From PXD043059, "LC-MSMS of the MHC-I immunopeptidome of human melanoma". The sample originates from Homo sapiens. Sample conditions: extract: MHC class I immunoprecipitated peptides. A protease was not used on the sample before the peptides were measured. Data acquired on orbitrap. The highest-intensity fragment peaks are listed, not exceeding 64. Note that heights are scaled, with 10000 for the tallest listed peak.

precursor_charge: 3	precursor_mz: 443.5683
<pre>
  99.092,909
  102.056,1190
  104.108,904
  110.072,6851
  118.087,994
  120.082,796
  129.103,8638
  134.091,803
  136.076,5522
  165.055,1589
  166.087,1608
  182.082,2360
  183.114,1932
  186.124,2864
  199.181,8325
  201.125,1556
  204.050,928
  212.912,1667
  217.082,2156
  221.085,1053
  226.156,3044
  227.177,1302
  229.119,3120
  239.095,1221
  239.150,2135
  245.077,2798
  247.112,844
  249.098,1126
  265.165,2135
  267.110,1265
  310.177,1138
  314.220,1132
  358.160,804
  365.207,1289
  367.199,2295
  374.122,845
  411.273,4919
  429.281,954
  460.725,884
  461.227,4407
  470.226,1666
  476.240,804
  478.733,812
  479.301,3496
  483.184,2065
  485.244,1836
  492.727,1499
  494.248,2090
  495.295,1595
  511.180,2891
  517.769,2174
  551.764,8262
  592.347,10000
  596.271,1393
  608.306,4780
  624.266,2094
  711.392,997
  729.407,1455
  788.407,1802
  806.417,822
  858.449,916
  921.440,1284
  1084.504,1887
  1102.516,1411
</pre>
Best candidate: ILDEEHPKGKY, firm
Chemical formula: C60H93N15O19 | Calculated mass: 1327.6772 Da | Mass error: +4.4 ppm | Bond coverage: 10 of 10 | Source protein: ATP-binding cassette sub-family C member 5 (ABCC5, O15440) | Protein's organism: Homo sapiens | Residues whose order the peaks leave open: none
Peak labels: 102.056 [imm(E)], 110.072 [imm(H)], 136.076 [imm(Y)], 182.082 [y1], 186.124 [internal KG], 199.181 [a2], 201.125 [internal LD-CO], 217.082 [internal DE-CO], 226.156 [internal PK], 227.177 [b2], 229.119 [internal LD], 245.077 [internal DE], 249.098 [internal EH-H2O], 267.110 [internal EH], 310.177 [y2], 314.220 [internal KGK], 358.160 [internal LDE], 365.207 [y6++], 367.199 [y3], 374.122 [internal DEE], 411.273 [internal PKGK], 485.244 [y8-H2O++], 494.248 [y8++], 495.295 [y4], 511.180 [internal DEEH], 551.764 [y9++], 592.347 [y5], 608.306 [y10++], 729.407 [y6], 858.449 [y7], 1084.504 [y9-H2O], 1102.516 [y9]